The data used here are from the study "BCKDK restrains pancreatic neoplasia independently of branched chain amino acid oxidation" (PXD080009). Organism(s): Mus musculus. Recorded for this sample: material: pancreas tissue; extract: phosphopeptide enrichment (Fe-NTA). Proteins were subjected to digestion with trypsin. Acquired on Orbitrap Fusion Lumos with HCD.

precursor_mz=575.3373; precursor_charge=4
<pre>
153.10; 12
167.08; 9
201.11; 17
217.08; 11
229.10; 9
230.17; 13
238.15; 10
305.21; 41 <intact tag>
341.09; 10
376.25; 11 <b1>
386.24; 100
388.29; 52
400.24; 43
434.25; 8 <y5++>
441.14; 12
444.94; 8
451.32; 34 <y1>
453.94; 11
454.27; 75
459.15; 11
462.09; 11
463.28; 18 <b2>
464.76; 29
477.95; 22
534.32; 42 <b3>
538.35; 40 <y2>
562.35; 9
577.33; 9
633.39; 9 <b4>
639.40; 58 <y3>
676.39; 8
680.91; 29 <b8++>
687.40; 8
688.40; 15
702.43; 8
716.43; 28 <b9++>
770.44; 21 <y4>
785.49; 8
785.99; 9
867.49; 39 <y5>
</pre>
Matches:
#1 (tmtpro)-ASAVS(-h2o)PEK(tmtpro)APMTSK(tmtpro): 0.80
#2 (tmtpro)-ASAVSPE(-h2o)K(tmtpro)APMTSK(tmtpro): 0.10
Positional isomers that this scan does not fully resolve.
Protein match: Treacle protein (Tcof1, O08784)
Residues: 1212-1225
Protein's organism: Mus musculus
Precursor neutral mass: 2297.320 Da